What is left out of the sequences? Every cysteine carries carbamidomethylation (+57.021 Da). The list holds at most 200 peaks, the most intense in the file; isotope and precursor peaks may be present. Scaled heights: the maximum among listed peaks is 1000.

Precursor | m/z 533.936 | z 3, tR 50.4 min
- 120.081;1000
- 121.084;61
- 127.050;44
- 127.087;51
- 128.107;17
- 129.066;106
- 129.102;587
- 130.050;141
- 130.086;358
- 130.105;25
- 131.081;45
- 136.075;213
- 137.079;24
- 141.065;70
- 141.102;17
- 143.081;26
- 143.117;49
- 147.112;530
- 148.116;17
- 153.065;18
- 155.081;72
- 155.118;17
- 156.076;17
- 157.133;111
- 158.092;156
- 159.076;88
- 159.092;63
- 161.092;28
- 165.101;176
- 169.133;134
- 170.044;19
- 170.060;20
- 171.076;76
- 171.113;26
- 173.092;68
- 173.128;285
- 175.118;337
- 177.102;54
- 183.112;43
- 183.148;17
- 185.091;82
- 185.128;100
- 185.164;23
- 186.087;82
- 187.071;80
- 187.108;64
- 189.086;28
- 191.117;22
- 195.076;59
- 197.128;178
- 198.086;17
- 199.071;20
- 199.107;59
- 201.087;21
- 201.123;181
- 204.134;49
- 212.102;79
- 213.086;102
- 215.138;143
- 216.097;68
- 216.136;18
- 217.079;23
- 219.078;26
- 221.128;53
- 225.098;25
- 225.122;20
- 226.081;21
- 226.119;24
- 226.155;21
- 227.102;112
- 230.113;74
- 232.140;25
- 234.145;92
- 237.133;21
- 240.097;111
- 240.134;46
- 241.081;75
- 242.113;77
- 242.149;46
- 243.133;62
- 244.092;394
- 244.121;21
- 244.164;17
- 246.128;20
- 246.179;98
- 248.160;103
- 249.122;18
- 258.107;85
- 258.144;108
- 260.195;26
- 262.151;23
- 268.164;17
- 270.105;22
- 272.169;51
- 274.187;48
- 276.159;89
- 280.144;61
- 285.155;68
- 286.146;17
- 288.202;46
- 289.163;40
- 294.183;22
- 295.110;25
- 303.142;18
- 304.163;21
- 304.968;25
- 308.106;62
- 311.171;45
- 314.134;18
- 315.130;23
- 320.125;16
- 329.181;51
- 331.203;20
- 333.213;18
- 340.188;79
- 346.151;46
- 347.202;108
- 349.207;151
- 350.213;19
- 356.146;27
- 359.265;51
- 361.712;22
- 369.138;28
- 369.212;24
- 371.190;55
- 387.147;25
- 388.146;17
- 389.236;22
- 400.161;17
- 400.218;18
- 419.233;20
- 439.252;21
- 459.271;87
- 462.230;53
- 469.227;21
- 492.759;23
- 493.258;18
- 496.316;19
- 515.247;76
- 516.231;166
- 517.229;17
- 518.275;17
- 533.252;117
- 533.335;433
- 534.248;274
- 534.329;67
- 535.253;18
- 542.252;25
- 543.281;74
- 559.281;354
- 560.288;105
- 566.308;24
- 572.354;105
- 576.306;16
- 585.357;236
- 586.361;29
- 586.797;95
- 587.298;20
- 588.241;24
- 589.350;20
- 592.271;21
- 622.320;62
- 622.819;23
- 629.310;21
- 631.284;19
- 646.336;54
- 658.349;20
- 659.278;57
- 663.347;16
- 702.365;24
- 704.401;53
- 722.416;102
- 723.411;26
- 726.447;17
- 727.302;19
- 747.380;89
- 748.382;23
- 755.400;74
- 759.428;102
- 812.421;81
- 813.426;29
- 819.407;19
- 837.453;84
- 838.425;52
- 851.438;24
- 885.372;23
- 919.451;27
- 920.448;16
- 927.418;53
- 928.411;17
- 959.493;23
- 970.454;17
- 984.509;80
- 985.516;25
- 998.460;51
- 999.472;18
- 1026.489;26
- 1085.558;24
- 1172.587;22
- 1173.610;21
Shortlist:
1. GGEIASTFDHPELVK [99%]
Mods: none
Calculated mass: 1598.7940 Da
Source protein: T-complex protein 1 subunit beta (Cct2, P80314)
Residues: 328-342
Neutral mass: 1598.786 Da
Order not fixed by the main ion series: G1-E3, P11-E12
Interpreted peaks:
F immonium 120.08
F immonium+i 121.08
y1-18 129.10
y1-17 130.09
y1-18+i 130.11
y1 147.11
y1+i 148.12
a3 216.10
b3-18 226.08
b3 244.09
y2 246.18
internal PEL 340.19
y3 359.27
y6^2 361.71
internal GEIA 371.19
internal FDH 400.16
internal PELV 439.25
y8^2 492.76
y8^2+i 493.26
b6 515.25
y9^2 543.28
y5 585.36
y5+i 586.36
y10^2 586.80
y10^2+i 587.30
y11^2 622.32
y11^2+i 622.82
y6-18 704.40
y6 722.42
y7 837.45
y8 984.51
y8+i 985.52
y9 1085.56
y10 1172.59

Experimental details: Sample from Mus musculus. The sample: material: male germ cells; fraction: fraction 1. Digestion was done with trypsin. Acquisition: HCD on Q Exactive HF.